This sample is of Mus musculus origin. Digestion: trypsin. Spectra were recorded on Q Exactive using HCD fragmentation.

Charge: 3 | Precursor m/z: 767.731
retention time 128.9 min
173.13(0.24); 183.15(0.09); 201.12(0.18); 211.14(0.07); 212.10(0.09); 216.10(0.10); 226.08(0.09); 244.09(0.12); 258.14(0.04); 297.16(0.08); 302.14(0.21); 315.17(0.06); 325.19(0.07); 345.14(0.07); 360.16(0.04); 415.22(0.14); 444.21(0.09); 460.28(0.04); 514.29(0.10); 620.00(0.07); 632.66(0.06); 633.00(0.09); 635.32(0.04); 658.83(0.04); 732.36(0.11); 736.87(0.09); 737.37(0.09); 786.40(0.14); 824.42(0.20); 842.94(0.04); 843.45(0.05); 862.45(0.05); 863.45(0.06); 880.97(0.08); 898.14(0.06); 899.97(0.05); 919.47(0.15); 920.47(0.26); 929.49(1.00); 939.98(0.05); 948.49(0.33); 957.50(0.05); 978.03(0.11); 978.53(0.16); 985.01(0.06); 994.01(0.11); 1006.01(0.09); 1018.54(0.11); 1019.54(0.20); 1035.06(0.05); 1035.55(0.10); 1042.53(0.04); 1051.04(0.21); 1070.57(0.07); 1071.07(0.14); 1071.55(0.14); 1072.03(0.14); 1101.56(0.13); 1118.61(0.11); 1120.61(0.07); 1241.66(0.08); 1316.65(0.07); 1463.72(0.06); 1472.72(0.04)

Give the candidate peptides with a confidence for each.
VTNEPILAFSQGSPERDALQ[+0.9840]K
Assignment confidence: probable, 95%

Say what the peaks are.
929.49 y17 2+
173.13 a2
1051.04 y19 2+
824.42 y15 2+
201.12 b2
1101.56 y10
244.09 internal-NE
732.36 y13 2+
994.01 y18 2+
216.10 internal-TN
226.08 internal-NE-H2O
183.15 internal-PI-CO
444.21 b4
880.97 y16 2+
297.16 b3-H2O
211.14 internal-PI
1316.65 y12
345.14 internal-TNE
315.17 b3
1463.72 y13
985.01 y18-H2O 2+
957.50 y8
658.83 y12 2+
258.14 y2-H2O
1042.53 y19-NH3 2+
460.28 y4

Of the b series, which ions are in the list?
b2, b3 and b4.